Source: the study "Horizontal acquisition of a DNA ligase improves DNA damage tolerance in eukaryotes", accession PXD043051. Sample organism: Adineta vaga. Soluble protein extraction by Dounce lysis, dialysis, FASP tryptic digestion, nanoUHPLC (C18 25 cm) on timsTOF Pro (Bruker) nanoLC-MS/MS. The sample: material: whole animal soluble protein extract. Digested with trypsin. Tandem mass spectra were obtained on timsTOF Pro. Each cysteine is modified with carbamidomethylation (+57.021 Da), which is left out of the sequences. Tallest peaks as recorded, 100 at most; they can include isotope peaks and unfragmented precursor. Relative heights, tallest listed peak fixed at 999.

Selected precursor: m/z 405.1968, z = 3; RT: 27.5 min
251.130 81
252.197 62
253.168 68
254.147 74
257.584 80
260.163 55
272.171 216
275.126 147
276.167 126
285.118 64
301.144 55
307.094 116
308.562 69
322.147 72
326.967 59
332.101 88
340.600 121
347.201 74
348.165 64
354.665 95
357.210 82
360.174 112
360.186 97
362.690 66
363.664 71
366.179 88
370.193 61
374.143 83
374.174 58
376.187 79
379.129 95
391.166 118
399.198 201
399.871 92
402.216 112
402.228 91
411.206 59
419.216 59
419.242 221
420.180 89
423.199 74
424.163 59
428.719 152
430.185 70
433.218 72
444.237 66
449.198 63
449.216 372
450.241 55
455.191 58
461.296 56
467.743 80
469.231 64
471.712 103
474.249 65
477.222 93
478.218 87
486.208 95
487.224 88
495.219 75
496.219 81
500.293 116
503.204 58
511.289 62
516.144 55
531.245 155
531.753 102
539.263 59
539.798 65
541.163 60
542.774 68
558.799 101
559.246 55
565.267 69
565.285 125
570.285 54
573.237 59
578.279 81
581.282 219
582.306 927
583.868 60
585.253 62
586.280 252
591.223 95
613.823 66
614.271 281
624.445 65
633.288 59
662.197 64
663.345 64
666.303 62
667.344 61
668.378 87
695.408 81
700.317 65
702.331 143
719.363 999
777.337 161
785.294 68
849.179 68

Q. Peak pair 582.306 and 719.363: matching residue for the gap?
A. Gap: 137.057 | Match: histidine (H) | Residue mass: 137.059

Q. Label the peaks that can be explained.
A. 272.171 -> y2, 360.186 -> y5++, 366.179 -> int. DLH, 399.198 -> p-H2O+++, 402.216 -> y3-NH3, 419.242 -> y3, 428.719 -> y6++, 471.712 -> b7++, 495.219 -> b4, 542.774 -> y8++, 565.285 -> y4-NH3, 582.306 -> y4, 614.271 -> b5-H2O, 702.331 -> y5-NH3, 719.363 -> y5, 777.337 -> b6-H2O

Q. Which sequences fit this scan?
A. EDLHHYFPR
Chance of being right: 0.99
Other possibilities: none close